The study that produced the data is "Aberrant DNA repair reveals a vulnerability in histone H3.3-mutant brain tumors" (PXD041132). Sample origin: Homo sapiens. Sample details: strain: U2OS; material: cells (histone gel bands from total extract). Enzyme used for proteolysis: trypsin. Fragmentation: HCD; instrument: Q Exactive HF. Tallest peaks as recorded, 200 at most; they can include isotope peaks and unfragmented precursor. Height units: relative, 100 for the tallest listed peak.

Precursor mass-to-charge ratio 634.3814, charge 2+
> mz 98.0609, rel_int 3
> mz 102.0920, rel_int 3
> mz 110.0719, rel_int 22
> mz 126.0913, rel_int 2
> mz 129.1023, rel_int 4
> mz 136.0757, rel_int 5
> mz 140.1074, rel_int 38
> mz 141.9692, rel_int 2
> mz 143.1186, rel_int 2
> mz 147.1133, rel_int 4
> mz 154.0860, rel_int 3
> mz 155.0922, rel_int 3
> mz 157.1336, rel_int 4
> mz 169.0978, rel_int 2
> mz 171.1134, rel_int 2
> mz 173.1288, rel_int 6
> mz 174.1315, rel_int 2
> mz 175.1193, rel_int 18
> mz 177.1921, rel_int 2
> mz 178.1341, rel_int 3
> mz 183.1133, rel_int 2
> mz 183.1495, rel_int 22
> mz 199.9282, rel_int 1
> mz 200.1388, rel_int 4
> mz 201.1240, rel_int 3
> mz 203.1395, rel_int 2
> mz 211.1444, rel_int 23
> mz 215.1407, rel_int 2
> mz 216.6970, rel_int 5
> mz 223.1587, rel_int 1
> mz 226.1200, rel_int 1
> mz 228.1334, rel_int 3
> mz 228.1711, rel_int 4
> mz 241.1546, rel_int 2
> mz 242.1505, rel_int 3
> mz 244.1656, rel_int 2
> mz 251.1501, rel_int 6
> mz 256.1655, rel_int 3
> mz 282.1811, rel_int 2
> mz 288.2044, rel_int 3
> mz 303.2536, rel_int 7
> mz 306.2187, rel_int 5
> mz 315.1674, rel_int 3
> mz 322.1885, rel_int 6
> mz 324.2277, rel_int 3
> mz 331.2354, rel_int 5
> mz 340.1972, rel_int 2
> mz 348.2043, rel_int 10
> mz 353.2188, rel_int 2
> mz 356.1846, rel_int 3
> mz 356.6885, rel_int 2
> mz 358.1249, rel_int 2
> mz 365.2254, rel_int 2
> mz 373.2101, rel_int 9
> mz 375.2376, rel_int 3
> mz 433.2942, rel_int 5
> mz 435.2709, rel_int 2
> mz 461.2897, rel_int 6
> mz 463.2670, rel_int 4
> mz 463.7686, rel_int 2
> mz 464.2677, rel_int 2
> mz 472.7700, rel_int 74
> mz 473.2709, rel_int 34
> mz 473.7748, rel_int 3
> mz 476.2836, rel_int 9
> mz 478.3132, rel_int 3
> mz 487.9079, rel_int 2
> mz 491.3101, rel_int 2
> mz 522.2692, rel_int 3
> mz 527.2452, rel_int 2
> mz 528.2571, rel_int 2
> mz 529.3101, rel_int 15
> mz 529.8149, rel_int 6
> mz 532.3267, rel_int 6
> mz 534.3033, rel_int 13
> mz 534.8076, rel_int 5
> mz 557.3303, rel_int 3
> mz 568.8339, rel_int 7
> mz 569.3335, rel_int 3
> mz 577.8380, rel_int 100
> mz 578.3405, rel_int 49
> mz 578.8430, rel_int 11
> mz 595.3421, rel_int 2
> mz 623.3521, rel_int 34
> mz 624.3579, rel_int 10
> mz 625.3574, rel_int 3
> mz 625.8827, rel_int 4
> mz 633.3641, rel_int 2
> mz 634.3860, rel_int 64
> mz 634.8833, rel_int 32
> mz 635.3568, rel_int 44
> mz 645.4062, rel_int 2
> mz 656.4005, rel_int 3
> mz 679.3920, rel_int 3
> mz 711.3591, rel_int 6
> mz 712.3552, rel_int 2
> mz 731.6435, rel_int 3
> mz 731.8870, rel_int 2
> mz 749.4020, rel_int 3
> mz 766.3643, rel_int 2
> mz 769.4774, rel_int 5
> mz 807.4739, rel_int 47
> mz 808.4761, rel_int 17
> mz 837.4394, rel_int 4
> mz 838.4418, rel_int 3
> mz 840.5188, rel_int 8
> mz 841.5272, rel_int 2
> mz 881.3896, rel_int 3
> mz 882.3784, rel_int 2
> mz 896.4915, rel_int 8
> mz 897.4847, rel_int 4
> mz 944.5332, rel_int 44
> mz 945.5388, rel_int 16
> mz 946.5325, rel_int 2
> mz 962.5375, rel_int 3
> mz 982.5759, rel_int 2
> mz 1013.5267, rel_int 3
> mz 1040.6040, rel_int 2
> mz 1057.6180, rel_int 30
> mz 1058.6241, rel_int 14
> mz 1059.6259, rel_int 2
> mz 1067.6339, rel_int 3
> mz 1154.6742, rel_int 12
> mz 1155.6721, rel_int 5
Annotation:
110.07 H immonium
173.13 internal SI-CO
175.12 y1
183.11 internal SI-H2O
183.15 a2
201.12 internal SI
211.14 b2
251.15 internal LH
288.20 y2
306.22 b3-H2O
322.19 internal HK[Propionyl]
324.23 b3
348.20 internal PLH
375.24 y3
433.29 a4
435.27 internal LHK[Propionyl]
461.29 b4
472.77 y7++
473.27 y7++ isotope
473.77 y7++ 2nd isotope
476.28 y4
529.31 y8++
529.81 y8++ isotope
532.33 internal PLHK[Propionyl]
568.83 y9-H2O++
569.33 y9-H2O++ isotope
577.84 y9++
578.34 y9++ isotope
578.84 y9++ 2nd isotope
623.35 y5
624.36 y5 isotope
625.36 y5 2nd isotope
645.41 b5
679.39 internal PLHK[Propionyl]F
807.47 y6
808.48 y6 isotope
944.53 y7
945.54 y7 isotope
1057.62 y8
1058.62 y8 isotope
1059.63 y8 2nd isotope
1154.67 y9
1155.67 y9 isotope
Interpretation: IPLHK[Propionyl]FTSIR
Reliability: very likely
Mods: propionylation on K5; Mass error: +2.7 ppm; Intensity explained: 62%; Bond coverage: 9 of 9; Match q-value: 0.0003; Source protein: Cathepsin D (CTSD, P07339); Position in protein: 24-33; Precursor neutral mass: 1266.748 Da; Order not shown by the fragments: none